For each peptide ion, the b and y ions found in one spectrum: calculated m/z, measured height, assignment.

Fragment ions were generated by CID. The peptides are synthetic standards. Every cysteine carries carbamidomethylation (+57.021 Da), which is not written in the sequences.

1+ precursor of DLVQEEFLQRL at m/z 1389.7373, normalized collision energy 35
416.262=1 [y3]
456.245=1 [b4]
529.346=1 [y4]
585.288=1 [b5]
676.414=14 [y5]
714.330=2 [b6]
805.457=16 [y6]
861.399=3 [b7]
934.499=2 [y7]
974.483=3 [b8]
1062.558=2 [y8]
1102.542=1 [b9]
1161.626=16 [y9]
1258.643=14 [b10]
1274.710=100 [y10]

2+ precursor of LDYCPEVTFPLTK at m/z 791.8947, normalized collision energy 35
229.118=1 [b2]
248.160=1 [y2]
361.245=1 [y3]
392.182=4 [b3]
403.245=1 [y7++]
458.297=11 [y4]
516.292=2 [y9++]
552.212=19 [b4]
596.308=5 [y10++]
605.366=7 [y5]
649.265=1 [b5]
677.839=15 [y11++]
706.413=17 [y6]
735.353=2 [y12++]
778.308=2 [b6]
805.482=5 [y7]
877.376=9 [b7]
934.524=2 [y8]
978.424=5 [b8]
1031.577=100 [y9]
1125.492=8 [b9]
1191.608=6 [y10]
1222.545=1 [b10]
1335.629=2 [b11]
1354.671=1 [y11]
1436.677=2 [b12]

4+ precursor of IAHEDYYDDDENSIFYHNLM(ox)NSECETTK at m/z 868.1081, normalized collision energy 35
319.644=1 [y5++]
349.208=4 [y3]
365.164=1 [b6++]
384.166=1 [y6++]
446.695=3 [b7++]
451.230=1 [b4]
478.251=2 [y4]
484.703=1 [y8++]
493.878=1 [y12+++]
504.209=5 [b8++]
558.221=6 [y9++]
561.722=6 [b9++]
566.257=4 [b5]
614.763=1 [y10++]
619.236=9 [b10++]
638.281=25 [y5]
683.757=12 [b11++]
701.975=6 [y17+++]
709.957=3 [b17+++]
729.320=6 [b6]
740.314=16 [y12++]
740.779=16 [b12++]
744.989=3 [y18+++]
767.324=29 [y6]
783.332=3 [y19+++]
784.295=33 [b13++]
785.666=18 [b19+++]
821.845=31 [y13++]
840.837=13 [b14++]
854.356=14 [y7]
892.384=11 [b7]
895.380=100 [y14++]
901.703=46 [b22+++]
914.371=8 [y22+++]
914.371=8 [b15++]
944.717=8 [b23+++]
951.922=52 [y15++]
968.399=18 [y8]
995.438=32 [y16++]
995.903=32 [b16++]
998.061=6 [b24+++]
1007.068=7 [y24+++]
1007.411=7 [b8]
1050.082=2 [y25+++]
1052.459=28 [y17++]
1064.432=5 [b17++]
1074.757=4 [b26+++]
1108.440=8 [b27+++]
1115.434=6 [y9]
1116.980=9 [y18++]
1119.447=1 [y27+++]
1121.453=12 [b18++]
1122.438=12 [b9]
1174.494=5 [y19++]
1177.995=11 [b19++]
1228.518=1 [y10]
1237.464=8 [b10]
1251.513=12 [b20++]
1289.521=4 [y21++]
1342.561=1 [y11]
1366.507=7 [b11]
1480.550=2 [b12]
1567.582=1 [b13]
1680.666=1 [b14]

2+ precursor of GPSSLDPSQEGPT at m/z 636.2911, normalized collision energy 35
217.118=8 [y2]
242.114=1 [b3]
274.140=4 [y3]
329.146=1 [b4]
403.182=6 [y4]
442.230=18 [b5]
531.241=6 [y5]
557.257=93 [b6]
618.273=15 [y6]
654.309=1 [b7]
715.326=100 [y7]
741.341=7 [b8]
830.353=36 [y8]
869.400=13 [b9]
943.437=2 [y9]
998.443=14 [b10]
1030.469=3 [y10]
1055.464=16 [b11]
1117.501=1 [y11]
1152.517=1 [b12]

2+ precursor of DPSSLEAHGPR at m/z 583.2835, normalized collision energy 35
175.119=1 [y1]
213.087=1 [b2]
269.148=1 [y5++]
272.172=2 [y2]
300.119=1 [b3]
329.193=9 [y3]
387.151=1 [b4]
390.212=2 [y7++]
419.190=1 [b8++]
433.728=3 [y8++]
466.252=8 [y4]
477.244=8 [y9++]
496.228=1 [b10++]
500.235=2 [b5]
525.770=100 [y10++]
537.289=8 [y5]
629.278=4 [b6]
666.332=11 [y6]
700.315=3 [b7]
779.416=6 [y7]
837.374=6 [b8]
866.448=5 [y8]
894.395=2 [b9]
953.480=3 [y9]
991.448=1 [b10]

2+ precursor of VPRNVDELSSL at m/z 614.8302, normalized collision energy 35
197.128=1 [b2]
219.134=29 [y2]
306.166=20 [y3]
341.188=1 [b6++]
353.230=4 [b3]
405.709=3 [b7++]
419.250=7 [y4]
462.251=14 [b8++]
467.272=5 [b4]
505.767=14 [b9++]
548.293=12 [y5]
549.283=36 [b10++]
565.296=18 [y10++]
566.341=14 [b5]
663.320=5 [y6]
681.368=21 [b6]
762.388=1 [y7]
810.410=34 [b7]
876.431=1 [y8]
923.495=100 [b8]
1010.527=66 [b9]
1032.532=2 [y9]
1097.559=7 [b10]
1129.585=1 [y10]

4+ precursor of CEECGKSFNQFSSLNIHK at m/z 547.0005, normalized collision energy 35
171.104=1 [y4+++]
199.132=6 [y3++]
237.810=1 [y6+++]
256.153=2 [y4++]
266.820=1 [y7+++]
284.172=9 [y2]
290.081=16 [b2]
312.695=5 [y5++]
315.843=1 [y8+++]
356.211=8 [y6++]
358.529=1 [y9+++]
396.544=3 [y10+++]
397.256=6 [y3]
399.727=28 [y7++]
419.123=12 [b3]
426.155=17 [b7++]
473.261=25 [y8++]
474.577=9 [y12+++]
499.689=8 [b8++]
511.299=32 [y4]
517.276=4 [y13+++]
536.283=17 [y14+++]
537.291=5 [y9++]
556.710=15 [b9++]
579.154=10 [b4]
589.626=29 [y15+++]
594.312=18 [y10++]
620.740=69 [b10++]
624.383=20 [y5]
632.640=52 [y16+++]
636.175=5 [b5]
667.846=11 [y11++]
675.655=18 [y17+++]
680.296=32 [b17+++]
694.274=17 [b11++]
711.362=69 [y12++]
711.415=69 [y6]
764.270=10 [b6]
781.306=8 [b13++]
798.447=100 [y7]
803.920=3 [y14++]
851.302=7 [b7]
894.869=7 [b15++]
945.515=16 [y8]
948.457=1 [y16++]
951.411=6 [b16++]
998.371=1 [b8]
1012.978=1 [y17++]
1112.414=2 [b9]
1187.617=1 [y10]
1240.472=1 [b10]